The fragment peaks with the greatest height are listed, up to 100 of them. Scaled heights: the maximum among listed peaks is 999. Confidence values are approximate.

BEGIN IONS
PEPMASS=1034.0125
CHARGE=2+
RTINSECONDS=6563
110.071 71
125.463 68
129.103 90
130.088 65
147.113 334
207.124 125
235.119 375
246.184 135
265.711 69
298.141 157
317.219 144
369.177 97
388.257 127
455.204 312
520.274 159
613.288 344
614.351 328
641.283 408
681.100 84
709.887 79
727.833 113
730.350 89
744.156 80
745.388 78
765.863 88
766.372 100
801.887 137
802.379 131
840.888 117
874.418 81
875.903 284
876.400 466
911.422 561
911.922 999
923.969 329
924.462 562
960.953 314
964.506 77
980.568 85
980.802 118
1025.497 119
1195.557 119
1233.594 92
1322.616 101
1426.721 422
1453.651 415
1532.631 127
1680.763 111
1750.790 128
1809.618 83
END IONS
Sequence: GYPHWPARIDEMPEAAVK
Assignment confidence: 99%
Mods: none
Molecular formula: C94H139N25O26S
Calculated mass: 2066.0044 Da
Bond coverage: 10 of 17
Source protein: Hepatoma-derived growth factor (HDGF, P51858)
Protein's organism: Homo sapiens
Measured neutral mass: 2066.010 Da
Peak labels:
147.113	y1
246.184	y2
317.219	y3
388.257	y4
614.351	y6
745.388	y7
874.418	y8
1426.721	y13
923.969	y16++
455.204	b4
641.283	b5
1322.616	b11
1453.651	b12
1750.790	b15
875.903	b15++
911.422	b16++
960.953	b17++
129.103	y1-H2O
130.088	y1-NH3
613.288	a5
1025.497	p-NH3++
207.124	int(PH-CO)
235.119	int(PH)
298.141	int(PEA)
369.177	int(PEAA)
110.071	Imm-H
876.400	b15++ M+1
911.922	b16++ M+1

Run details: This one is from Homo sapiens. The sample: method: Q Exactive, LC-MS/MS. Protease for the digest: trypsin. Ion dissociation was performed by HCD.